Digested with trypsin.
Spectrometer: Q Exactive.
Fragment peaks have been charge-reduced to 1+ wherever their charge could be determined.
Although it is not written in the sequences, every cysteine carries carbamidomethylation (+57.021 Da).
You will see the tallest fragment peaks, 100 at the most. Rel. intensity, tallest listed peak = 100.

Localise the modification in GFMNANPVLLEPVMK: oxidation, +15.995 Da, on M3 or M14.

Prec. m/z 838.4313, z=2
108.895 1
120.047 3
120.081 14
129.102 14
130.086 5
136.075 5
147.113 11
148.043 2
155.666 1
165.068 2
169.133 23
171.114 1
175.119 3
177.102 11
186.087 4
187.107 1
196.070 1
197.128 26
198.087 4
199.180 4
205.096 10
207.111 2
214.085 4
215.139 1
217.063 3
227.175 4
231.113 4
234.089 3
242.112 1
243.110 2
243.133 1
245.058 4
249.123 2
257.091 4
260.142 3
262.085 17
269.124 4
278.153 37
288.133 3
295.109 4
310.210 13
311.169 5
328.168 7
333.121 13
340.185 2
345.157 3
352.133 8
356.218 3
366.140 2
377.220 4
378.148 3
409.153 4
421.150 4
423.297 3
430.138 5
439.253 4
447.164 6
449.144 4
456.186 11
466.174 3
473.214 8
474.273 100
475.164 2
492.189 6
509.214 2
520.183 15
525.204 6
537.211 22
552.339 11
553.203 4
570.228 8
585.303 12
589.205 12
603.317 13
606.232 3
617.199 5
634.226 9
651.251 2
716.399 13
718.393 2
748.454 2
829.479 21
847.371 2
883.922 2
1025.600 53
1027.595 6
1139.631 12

On the basis of y2 at 278.153, y4 at 474.273 and y9 at 1025.600, the site that fits is M3, not M14. The modification is on M3: GFM[Oxidation]NANPVLLEPVMK.

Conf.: confident
Labelled peaks: 120.081 [imm(F)], 129.102 [y1-H2O], 130.086 [y1-NH3], 147.113 [y1], 169.133 [internal PV-CO], 177.102 [a2], 186.087 [internal NA], 197.128 [internal PV], 199.180 [internal LL-CO], 205.096 [b2], 215.139 [internal LE-CO], 227.175 [internal LL], 231.113 [internal VM], 234.089 [internal M[Oxidation]N-CO], 243.133 [internal LE], 260.142 [y2-H2O], 262.085 [internal M[Oxidation]N], 278.153 [y2], 288.133 [b3-CH4SO], 295.109 [internal FM[Oxidation]], 310.210 [internal PVL], 311.169 [internal NPV], 328.168 [internal PVM], 333.121 [internal M[Oxidation]NA], 340.185 [internal LEP], 352.133 [b3], 356.218 [internal LLE], 377.220 [y3], 409.153 [internal FM[Oxidation]N], 423.297 [internal PVLL], 439.253 [internal LEPV], 447.164 [internal M[Oxidation]NAN], 449.144 [b4-NH3], 466.174 [b4], 473.214 [b5-CH4SO], 474.273 [y4], 509.214 [a5], 520.183 [b5-NH3], 537.211 [b5], 552.339 [internal PVLLE], 585.303 [y5-H2O], 603.317 [y5], 634.226 [b6-NH3], 651.251 [b6], 716.399 [y6], 829.479 [y7], 847.371 [b8], 1025.600 [y9], 1139.631 [y10]